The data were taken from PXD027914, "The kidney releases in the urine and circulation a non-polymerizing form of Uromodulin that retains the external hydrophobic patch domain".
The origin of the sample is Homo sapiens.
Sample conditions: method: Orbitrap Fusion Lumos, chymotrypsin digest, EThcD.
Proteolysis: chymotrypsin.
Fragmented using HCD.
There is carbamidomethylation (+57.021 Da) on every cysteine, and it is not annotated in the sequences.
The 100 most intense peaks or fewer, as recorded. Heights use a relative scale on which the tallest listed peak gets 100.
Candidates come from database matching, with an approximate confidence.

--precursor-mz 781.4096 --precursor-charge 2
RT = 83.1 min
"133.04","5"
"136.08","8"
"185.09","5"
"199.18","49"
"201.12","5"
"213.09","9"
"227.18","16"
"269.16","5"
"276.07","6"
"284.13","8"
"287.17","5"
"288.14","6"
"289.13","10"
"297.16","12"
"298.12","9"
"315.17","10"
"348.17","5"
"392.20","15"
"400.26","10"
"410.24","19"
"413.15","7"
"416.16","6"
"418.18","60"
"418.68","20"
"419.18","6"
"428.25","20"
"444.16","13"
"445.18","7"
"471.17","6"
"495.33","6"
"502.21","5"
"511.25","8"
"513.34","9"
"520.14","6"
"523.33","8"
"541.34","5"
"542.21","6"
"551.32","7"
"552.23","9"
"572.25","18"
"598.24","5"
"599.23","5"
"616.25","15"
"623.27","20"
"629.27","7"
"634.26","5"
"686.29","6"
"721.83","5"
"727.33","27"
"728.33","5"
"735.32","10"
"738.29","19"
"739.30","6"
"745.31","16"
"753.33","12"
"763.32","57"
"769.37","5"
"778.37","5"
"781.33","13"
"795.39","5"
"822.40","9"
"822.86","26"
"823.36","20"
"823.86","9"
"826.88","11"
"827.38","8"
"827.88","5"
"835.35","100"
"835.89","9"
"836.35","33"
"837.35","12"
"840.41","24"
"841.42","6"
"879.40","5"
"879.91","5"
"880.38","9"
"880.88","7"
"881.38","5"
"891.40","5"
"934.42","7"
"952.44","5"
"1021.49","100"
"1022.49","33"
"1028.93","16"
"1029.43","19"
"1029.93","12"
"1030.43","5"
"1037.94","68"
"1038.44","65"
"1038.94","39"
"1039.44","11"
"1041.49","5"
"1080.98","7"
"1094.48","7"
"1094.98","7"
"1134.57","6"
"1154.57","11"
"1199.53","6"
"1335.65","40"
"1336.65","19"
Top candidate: LIGGSIPEEDAGKLY
Confidence in the match: very high, 99%
PTMs: none | Elemental formula: C70H112N16O24 | Calculated mass: 1560.8035 Da | Bonds covered: 5 of 14 | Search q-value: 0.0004 | From protein: Omega-amidase NIT2 (NIT2, Q9NQR4) | Protein's organism: Homo sapiens | Order not shown by the fragments: G3-S5, P7-E8, E9-D10, A11-Y15
Matched peaks: 551.32 [y_5] | 795.39 [y_7] | 1021.49 [y_9] | 511.25 [y_9++] | 1134.57 [y_10] | 1335.65 [y_13] | 227.18 [b_2] | 428.25 [b_5] | 541.34 [b_6] | 778.37 [y_7-NH3] | 410.24 [b_5-H2O] | 523.33 [b_6-H2O] | 199.18 [a_2] | 400.26 [a_5] | 513.34 [a_6] | 315.17 [internal-IGGS] | 471.17 [internal-PEED] | 542.21 [internal-PEEDA] | 599.23 [internal-PEEDAG] | 136.08 [Y immonium] | 1022.49 [y_9 isotope] | 1336.65 [y_13 isotope]